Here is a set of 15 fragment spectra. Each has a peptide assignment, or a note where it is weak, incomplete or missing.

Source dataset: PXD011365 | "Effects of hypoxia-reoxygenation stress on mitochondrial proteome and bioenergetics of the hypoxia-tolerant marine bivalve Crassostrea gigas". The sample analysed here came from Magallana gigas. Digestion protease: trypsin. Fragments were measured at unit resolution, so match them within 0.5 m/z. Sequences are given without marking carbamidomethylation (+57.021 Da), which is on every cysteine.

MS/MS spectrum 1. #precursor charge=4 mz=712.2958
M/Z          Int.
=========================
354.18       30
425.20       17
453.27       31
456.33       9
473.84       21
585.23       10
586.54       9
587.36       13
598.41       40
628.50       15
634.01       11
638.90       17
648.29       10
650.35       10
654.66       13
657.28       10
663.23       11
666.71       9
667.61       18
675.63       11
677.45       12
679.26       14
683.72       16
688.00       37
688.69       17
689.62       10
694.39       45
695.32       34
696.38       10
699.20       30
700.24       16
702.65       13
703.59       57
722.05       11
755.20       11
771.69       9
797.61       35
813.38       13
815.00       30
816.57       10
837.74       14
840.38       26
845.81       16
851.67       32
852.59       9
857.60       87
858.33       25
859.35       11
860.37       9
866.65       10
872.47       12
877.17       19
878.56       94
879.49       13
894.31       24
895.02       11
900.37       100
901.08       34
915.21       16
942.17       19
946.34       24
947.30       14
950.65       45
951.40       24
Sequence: unidentified
Observed mass: 2845.154 Da

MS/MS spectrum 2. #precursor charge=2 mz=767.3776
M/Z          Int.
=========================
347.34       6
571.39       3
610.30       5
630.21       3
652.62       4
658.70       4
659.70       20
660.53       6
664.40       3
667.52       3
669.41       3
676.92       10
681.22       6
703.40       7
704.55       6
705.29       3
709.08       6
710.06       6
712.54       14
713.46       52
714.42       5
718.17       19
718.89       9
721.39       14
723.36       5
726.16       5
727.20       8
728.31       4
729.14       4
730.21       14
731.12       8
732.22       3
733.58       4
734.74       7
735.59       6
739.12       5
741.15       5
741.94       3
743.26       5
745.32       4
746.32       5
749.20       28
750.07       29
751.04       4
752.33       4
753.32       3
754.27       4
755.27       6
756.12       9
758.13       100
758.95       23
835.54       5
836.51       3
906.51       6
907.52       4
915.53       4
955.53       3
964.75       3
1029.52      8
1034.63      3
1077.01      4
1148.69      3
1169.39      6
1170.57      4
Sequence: QQQNQANM(+15.99)QVLSK as its M+1 isotope
How sure: very likely, 95%
Observed mass: 1532.741 Da (M+1 peak)
Order not fixed by the main ion series: M8-V10, L11-K13
What each peak is: 347.34: y3; 610.30: b5-NH3; 681.22: b6-NH3; 703.40: y6-H2O; 721.39: y6; 758.13: precursor-H2O 2+; 835.54: y7; 836.51: y7 M+1; 906.51: y8; 907.52: y8 M+1; 1034.63: y9; 1148.69: y10

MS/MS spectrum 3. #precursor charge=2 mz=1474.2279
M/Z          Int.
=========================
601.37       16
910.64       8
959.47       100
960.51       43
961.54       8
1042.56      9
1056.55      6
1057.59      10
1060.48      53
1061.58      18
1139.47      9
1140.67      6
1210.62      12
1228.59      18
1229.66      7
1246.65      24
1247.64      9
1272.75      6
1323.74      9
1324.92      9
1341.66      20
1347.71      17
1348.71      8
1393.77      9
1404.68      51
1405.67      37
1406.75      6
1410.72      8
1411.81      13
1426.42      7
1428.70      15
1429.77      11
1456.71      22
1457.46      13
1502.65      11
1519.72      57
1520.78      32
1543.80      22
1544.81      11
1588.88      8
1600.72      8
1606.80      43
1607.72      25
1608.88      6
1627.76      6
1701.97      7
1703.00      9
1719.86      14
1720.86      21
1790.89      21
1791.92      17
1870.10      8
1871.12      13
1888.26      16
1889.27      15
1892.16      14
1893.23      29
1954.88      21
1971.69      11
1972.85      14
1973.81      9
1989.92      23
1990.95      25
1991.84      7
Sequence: SGQISVNELQTALSN(+0.98)GTWTPFNPETVR
How sure: very likely, 90%
Precursor error: +1.8 ppm
Observed mass: 2946.441 Da
Order not fixed by the main ion series: S1-Q10, P20-N22, P23-R27
What each peak is: 601.37: y5; 959.47: y8; 960.51: y8 M+1; 1042.56: y9-H2O; 1056.55: b10; 1060.48: y9; 1061.58: y9 M+1; 1139.47: b11-H2O; 1210.62: b12-H2O; 1228.59: b12; 1246.65: y10; 1247.64: y10 M+1; 1272.75: y23-H2O 2+; 1323.74: b13-H2O; 1324.92: b13-H2O M+1; 1341.66: b13; 1347.71: y11; 1348.71: y11 M+1; 1404.68: y12; 1405.67: y12 M+1; 1410.72: b14-H2O; 1411.81: b14-NH3; 1428.70: b14; 1429.77: b14 M+1; 1502.65: y13-NH3; 1519.72: y13; 1520.78: y13 M+1; 1543.80: b15; 1544.81: b15 M+1; 1600.72: b16; 1606.80: y14; 1607.72: y14 M+1; 1719.86: y15; 1790.89: y16; 1791.92: y16 M+1; 1870.10: b18-H2O

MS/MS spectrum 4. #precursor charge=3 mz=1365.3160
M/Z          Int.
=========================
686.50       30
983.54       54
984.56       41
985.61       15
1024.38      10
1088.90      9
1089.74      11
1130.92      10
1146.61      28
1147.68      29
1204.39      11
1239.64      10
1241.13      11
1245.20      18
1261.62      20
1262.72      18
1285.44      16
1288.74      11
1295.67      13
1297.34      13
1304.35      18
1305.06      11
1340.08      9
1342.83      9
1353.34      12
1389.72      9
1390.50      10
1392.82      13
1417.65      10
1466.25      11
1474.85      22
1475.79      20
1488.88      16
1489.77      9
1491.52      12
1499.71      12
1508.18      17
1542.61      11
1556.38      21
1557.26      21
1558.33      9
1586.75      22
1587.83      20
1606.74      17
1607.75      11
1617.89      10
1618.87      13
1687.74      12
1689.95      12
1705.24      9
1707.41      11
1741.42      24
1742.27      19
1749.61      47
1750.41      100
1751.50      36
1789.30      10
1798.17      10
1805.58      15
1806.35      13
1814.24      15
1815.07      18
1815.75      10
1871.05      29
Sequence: LAGILEPNDGTCHLN(+0.98)GEGYYTEAEVQDYPSIGQIIQK
How sure: toss-up, 45%
Other possibilities: LAGILEPN(+0.98)DGTCHLNGEGYYTEAEVQDYPSIGQIIQK [long shot, 15%]; something else [toss-up, 40%]
Observed mass: 4092.926 Da
What each peak is for the first candidate: 983.54: y9; 984.56: y9 M+1; 1146.61: y10; 1261.62: y11; 1262.72: y11 M+1; 1353.34: b25 2+; 1389.72: y12; 1474.85: b27 2+; 1488.88: y13; 1489.77: y13 M+1; 1556.38: b28 2+; 1606.74: b15; 1607.75: b15 M+1; 1617.89: y14; 1705.24: b31 2+; 1749.61: y31 2+; 1814.24: y32 2+

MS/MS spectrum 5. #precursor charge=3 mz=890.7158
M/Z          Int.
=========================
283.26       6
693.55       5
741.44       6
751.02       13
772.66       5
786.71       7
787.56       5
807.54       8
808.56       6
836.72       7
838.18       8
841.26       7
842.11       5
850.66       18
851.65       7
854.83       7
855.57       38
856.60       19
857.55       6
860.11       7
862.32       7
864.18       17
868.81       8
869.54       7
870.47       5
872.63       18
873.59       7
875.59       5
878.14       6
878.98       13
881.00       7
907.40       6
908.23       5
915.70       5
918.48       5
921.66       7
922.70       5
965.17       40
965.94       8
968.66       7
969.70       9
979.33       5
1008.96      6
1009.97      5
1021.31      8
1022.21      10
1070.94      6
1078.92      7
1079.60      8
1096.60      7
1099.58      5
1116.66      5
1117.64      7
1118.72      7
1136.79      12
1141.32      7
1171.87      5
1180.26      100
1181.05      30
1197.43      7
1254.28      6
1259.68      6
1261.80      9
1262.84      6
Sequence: YFSDDISDLIDCMDFGYHNSVR as its M+1 isotope
How sure: near certain, 98%
Observed mass: 2669.126 Da (M+1 peak)
Order not fixed by the main ion series: Y1-F2, C12-D14, F15-R22
What each peak is: 693.55: y11 2+; 741.44: b6; 751.02: y12 2+; 807.54: y13 2+; 864.18: y14 2+; 921.66: y15 2+; 965.17: y16 2+; 979.33: y8; 1021.31: y17 2+; 1078.92: y18 2+; 1136.79: y19 2+; 1180.26: y20 2+

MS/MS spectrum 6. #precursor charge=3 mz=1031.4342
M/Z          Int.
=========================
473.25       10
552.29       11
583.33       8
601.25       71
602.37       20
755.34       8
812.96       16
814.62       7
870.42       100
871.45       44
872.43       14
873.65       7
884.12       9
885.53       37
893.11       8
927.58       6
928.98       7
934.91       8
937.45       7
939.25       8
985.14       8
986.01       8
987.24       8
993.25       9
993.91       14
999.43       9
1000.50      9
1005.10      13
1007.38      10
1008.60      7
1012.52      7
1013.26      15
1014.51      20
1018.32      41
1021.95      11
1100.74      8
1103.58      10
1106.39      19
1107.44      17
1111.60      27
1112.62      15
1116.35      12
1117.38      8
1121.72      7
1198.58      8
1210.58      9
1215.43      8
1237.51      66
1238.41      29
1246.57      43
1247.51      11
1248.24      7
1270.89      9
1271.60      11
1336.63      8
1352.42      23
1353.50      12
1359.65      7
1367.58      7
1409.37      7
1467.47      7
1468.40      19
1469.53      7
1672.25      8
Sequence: FSGEMPN(+0.98)EDVMDDPNSQEAQPTAPPMEK
How sure: toss-up, 55%
Other possibilities: FSGEMPNEDVMDDPN(+0.98)SQEAQPTAPPMEK [long shot, 15%]; FSGEMPNEDVMDDPNSQ(+0.98)EAQPTAPPMEK [long shot, 5%]; something else [long shot, 25%]
Observed mass: 3091.281 Da
What each peak is for the first candidate: 552.29: b5; 583.33: y5-H2O; 601.25: y5; 602.37: y5 M+1; 812.96: y15 2+; 870.42: y8; 871.45: y8 M+1; 884.12: b16 2+; 993.91: y18 2+; 1012.52: b18 2+; 1100.74: y20 2+; 1198.58: y11; 1237.51: b23-H2O 2+; 1246.57: b23 2+; 1270.89: y23 2+; 1336.63: y24 2+; 1468.40: b13; 1469.53: b13 M+1

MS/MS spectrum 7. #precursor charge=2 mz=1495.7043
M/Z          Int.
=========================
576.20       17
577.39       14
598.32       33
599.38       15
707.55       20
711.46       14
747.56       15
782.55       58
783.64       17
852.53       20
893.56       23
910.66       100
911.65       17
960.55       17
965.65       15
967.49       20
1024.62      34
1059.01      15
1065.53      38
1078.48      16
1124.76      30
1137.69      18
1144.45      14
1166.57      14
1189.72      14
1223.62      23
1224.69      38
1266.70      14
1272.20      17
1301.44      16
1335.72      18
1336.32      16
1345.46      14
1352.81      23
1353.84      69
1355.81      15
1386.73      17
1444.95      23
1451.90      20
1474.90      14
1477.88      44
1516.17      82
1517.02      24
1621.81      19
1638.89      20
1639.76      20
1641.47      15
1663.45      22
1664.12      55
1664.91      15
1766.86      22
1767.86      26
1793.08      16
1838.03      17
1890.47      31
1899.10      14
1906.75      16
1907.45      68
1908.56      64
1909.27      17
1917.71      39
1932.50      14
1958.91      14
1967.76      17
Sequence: EYETAIYNVDEFYESLIQ(+0.98)AISNSYK
How sure: likely, 80%
Other possibilities: EYETAIYNVDEFYESLIQAISN(+0.98)SYK [long shot, 10%]; something else [long shot, 10%]
Observed mass: 2989.394 Da
What each peak is for the first candidate: 576.20: b5-H2O; 598.32: y5; 599.38: y5 M+1; 707.55: b6; 711.46: y6; 782.55: y7; 783.64: y7 M+1; 852.53: b7-H2O; 893.56: y8-H2O; 967.49: b8-NH3; 1024.62: y9; 1065.53: b9-H2O; 1137.69: y10; 1224.69: y11; 1335.72: y12-H2O; 1353.84: y12; 1474.90: b12; 1664.12: y14; 1766.86: b14; 1767.86: b14 M+1; 1793.08: y15

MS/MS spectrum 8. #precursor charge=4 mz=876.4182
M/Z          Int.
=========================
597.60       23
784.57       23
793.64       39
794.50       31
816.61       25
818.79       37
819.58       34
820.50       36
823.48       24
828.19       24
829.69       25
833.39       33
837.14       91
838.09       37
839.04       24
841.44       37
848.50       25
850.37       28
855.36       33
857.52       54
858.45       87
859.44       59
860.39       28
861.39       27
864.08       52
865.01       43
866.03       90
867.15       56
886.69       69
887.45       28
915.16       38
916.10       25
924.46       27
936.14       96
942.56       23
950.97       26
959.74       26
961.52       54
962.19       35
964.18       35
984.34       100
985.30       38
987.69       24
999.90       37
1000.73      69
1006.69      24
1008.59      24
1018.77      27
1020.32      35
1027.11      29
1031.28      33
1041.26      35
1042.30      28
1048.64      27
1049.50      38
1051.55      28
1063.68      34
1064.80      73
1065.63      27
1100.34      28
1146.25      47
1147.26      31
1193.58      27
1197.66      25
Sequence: FNSLEDLDNYYEQVVSSMYYVFLELHGVK as its M+1 isotope
How sure: toss-up, 50%
Other possibilities: FNSLEDLDN(+0.98)YYEQVVSSMYYVFLELHGVK [long shot, 20%]; FN(+0.98)SLEDLDNYYEQVVSSMYYVFLELHGVK [long shot, 15%]
Observed mass: 3501.644 Da (M+1 peak)
What each peak is for the first candidate: 837.14: y14 2+; 866.03: b14 2+; 886.69: y15 2+; 924.46: y8-H2O; 936.14: y16 2+; 942.56: y8; 999.90: y17 2+; 1048.64: b9; 1064.80: y18 2+; 1146.25: y19 2+; 1193.58: b10-H2O

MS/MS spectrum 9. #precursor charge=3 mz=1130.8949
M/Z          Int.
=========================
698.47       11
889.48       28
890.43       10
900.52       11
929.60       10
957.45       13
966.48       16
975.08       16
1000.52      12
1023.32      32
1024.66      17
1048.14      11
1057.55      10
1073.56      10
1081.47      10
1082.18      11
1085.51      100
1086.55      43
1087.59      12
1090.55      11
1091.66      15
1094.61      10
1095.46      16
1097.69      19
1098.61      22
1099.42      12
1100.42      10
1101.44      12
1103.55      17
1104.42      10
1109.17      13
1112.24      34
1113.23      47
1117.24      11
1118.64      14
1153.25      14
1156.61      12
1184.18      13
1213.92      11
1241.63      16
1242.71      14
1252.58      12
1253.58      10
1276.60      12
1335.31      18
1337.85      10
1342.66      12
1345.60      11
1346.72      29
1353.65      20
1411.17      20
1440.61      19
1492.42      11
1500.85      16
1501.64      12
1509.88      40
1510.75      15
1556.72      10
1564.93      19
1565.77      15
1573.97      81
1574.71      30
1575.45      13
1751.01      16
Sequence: MQNFTVNEGQPVTLTCQVTGVPVPMISWQK as its M+1 isotope
How sure: very likely, 90%
Observed mass: 3389.663 Da (M+1 peak)
Order not fixed by the main ion series: M1-V6, N7-E8, G9-V12, T13-Q17, P22-V23, P24-K30
What each peak is: 889.48: y7; 890.43: y7 M+1; 975.08: b17 2+; 1023.32: y18 2+; 1024.66: b18 2+; 1085.51: y9; 1086.55: y9 M+1; 1094.61: b20-H2O 2+; 1103.55: b20 2+; 1112.24: y20-H2O 2+; 1153.25: b21 2+; 1213.92: y22 2+; 1241.63: y11; 1242.71: y11 M+1; 1335.31: y24 2+; 1342.66: y12; 1345.60: b12

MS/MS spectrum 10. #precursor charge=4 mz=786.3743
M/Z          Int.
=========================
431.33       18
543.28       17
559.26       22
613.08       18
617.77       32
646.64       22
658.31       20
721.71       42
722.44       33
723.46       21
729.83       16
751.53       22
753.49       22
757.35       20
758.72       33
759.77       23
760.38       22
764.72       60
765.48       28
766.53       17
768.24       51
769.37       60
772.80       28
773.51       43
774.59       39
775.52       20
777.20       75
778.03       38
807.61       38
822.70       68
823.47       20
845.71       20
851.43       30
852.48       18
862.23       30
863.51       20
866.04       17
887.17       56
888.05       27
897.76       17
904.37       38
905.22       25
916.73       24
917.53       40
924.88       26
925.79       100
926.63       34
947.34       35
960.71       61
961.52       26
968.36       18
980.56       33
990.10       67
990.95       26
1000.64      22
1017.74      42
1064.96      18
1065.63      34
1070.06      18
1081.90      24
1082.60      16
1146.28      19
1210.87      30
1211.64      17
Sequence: KEPIIPDGAEEHDLVEFNQEEYQQQR as its M+1 isotope
How sure: likely, 70%
Other possibilities: KEPIIPDGAEEHDLVEFN(+0.98)QEEYQQQR [long shot, 15%]; something else [long shot, 15%]
Observed mass: 3141.468 Da (M+1 peak)
What each peak is for the first candidate: 431.33: y3; 559.26: y4; 721.71: b19 3+; 722.44: y5; 764.72: b20 3+ or y18 3+; 772.80: b14 2+; 807.61: b21 3+; 822.70: b15 2+; 851.43: y6; 852.48: y6 M+1; 887.17: b16 2+; 947.34: b24 3+; 960.71: b17 2+; 980.56: y7; 990.10: b25 3+; 1017.74: b18 2+; 1081.90: b19 2+; 1146.28: b20 2+; 1210.87: b21 2+

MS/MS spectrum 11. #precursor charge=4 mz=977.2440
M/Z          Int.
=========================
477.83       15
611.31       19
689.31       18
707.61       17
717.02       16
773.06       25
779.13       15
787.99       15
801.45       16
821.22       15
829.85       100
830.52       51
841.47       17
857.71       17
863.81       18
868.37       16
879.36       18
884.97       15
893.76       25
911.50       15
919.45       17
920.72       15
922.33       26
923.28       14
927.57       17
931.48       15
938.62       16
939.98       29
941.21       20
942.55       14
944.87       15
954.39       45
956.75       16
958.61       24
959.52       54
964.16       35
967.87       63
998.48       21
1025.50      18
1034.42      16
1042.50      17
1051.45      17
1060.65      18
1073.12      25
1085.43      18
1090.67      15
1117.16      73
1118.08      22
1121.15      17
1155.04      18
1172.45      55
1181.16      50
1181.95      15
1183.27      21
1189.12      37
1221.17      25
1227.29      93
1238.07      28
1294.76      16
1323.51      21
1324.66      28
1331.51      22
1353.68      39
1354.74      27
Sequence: ILLTSPHSQIQVNIQNCDGETPLHSAAQYGSTPTVK as its M+1 isotope
How sure: likely, 80%
Other possibilities: something else [long shot, 20%]
Observed mass: 3904.947 Da (M+1 peak)
What each peak is: 689.31: y7; 773.06: b14 2+; 779.13: y15 2+; 787.99: y22 3+; 959.52: b9-H2O; 1051.45: y10; 1090.67: b10; 1117.16: y21 2+; 1181.16: y22 2+; 1227.29: y34 3+; 1238.07: y23 2+; 1294.76: y24 2+

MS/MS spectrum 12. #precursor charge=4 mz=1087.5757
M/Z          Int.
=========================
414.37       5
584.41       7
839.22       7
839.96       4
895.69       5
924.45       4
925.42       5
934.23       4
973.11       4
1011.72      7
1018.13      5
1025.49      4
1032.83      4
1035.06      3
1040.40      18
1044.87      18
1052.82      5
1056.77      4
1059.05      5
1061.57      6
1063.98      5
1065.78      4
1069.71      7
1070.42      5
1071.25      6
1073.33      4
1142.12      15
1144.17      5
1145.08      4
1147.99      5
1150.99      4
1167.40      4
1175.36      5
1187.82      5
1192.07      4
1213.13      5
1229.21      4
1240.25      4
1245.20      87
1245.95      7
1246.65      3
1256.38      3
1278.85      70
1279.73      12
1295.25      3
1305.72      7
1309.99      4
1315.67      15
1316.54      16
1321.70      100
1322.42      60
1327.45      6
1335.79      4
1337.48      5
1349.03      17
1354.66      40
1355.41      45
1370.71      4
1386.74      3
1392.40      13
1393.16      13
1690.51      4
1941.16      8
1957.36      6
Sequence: ATLVETPLVFTEETVVDKIQVWGNPPVTPDEELDPAIRK as its M+1 isotope
How sure: likely, 65%
Other possibilities: ATLVETPLVFTEETVVDKIQVWGN(+0.98)PPVTPDEELDPAIRK [long shot, 10%]; something else [long shot, 25%]
Observed mass: 4346.274 Da (M+1 peak)
What each peak is for the first candidate: 584.41: y5; 1070.42: y9; 1187.82: y21 2+; 1278.85: b23 2+; 1315.67: y35-H2O 3+; 1321.70: y35 3+; 1335.79: b24 2+; 1354.66: y36 3+; 1392.40: y37 3+

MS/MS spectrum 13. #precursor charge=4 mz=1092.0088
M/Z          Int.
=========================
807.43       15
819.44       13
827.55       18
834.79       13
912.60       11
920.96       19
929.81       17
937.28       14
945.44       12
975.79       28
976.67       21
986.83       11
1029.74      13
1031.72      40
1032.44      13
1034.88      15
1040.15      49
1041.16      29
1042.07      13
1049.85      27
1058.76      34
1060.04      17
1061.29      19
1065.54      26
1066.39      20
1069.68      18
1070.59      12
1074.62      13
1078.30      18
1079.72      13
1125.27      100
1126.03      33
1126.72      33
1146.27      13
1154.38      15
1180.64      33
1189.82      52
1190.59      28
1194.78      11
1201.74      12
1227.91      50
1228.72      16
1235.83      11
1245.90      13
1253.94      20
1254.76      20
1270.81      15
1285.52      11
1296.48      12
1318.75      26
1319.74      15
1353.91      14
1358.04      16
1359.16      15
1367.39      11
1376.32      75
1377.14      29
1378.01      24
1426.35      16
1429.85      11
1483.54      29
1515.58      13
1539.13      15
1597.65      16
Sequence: GGVYHTLVTNQTQDVDEEEGLQDDEEEELIAEFIQDKK as its M+1 isotope
How sure: toss-up, 40%
Other possibilities: GGVYHTLVTN(+0.98)QTQDVDEEEGLQDDEEEELIAEFIQDKK [long shot, 15%]; GGVYHTLVTNQ(+0.98)TQDVDEEEGLQDDEEEELIAEFIQDKK [long shot, 10%]; GGVYHTLVTNQTQ(+0.98)DVDEEEGLQDDEEEELIAEFIQDKK [long shot, 5%]; something else [long shot, 30%]
Observed mass: 4364.006 Da (M+1 peak)
What each peak is for the first candidate: 807.43: b15 2+; 827.55: b8; 1040.15: y17 2+; 1058.76: b19 2+; 1074.62: y9-NH3; 1125.27: y19 2+; 1189.82: y20 2+; 1318.75: y22 2+; 1376.32: y23 2+; 1483.54: y25 2+; 1597.65: y27 2+

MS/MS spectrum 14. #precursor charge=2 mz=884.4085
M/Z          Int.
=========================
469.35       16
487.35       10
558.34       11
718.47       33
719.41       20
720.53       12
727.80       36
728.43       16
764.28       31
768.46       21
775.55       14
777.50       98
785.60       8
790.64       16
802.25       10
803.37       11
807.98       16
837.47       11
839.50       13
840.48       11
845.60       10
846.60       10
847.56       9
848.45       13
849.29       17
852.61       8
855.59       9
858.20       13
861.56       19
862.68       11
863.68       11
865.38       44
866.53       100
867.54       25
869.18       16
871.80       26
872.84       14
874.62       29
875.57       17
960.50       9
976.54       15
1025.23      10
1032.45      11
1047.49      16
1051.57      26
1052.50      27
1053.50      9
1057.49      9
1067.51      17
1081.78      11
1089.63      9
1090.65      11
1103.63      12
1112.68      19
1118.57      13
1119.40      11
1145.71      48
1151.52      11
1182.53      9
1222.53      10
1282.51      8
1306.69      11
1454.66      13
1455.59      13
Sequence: DVVN(+0.98)GTNWYCAGPVSK
How sure: long shot, 30%
Other possibilities: DVVNGTN(+0.98)WYCAGPVSK [long shot, 30%]; something else [toss-up, 40%]
Observed mass: 1766.802 Da
What each peak is for the first candidate: 469.35: y5-H2O or b5-NH3; 487.35: y5; 558.34: y6; 718.47: y7; 719.41: y7 M+1; 727.80: y13 2+; 777.50: y14 2+; 1032.45: b9-H2O; 1067.51: y9; 1282.51: y11; 1454.66: y13; 1455.59: y13 M+1

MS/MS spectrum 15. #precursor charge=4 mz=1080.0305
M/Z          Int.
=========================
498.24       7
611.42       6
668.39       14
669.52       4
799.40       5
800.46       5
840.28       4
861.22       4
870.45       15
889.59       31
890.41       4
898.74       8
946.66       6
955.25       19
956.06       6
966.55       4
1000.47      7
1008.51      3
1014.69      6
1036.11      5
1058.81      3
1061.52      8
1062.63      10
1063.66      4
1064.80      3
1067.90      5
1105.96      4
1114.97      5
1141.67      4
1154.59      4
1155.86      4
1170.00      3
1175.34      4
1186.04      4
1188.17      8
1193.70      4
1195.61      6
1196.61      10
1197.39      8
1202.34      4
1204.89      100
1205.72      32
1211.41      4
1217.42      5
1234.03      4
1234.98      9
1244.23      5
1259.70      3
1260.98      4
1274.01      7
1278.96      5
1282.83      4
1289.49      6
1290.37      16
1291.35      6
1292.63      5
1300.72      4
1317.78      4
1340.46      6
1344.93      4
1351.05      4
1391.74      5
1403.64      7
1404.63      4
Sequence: LESLLNYQTMVVDMTGLPIANASLLDEATAAAEAMGLCYR as its M+1 isotope
How sure: very likely, 90%
Observed mass: 4316.093 Da (M+1 peak)
Order not fixed by the main ion series: L1-T9, D13-G16, P18-A22, S23-A30, A31-E33, C38-R40
What each peak is: 498.24: y3; 611.42: y4; 668.39: y5; 669.52: y5 M+1; 799.40: y6; 870.45: y7; 898.74: b16 2+; 955.25: b17 2+; 1062.63: b9; 1063.66: b9 M+1; 1141.67: y10; 1188.17: b22 2+; 1193.70: b10; 1204.89: y23 2+; 1292.63: b11; 1391.74: b12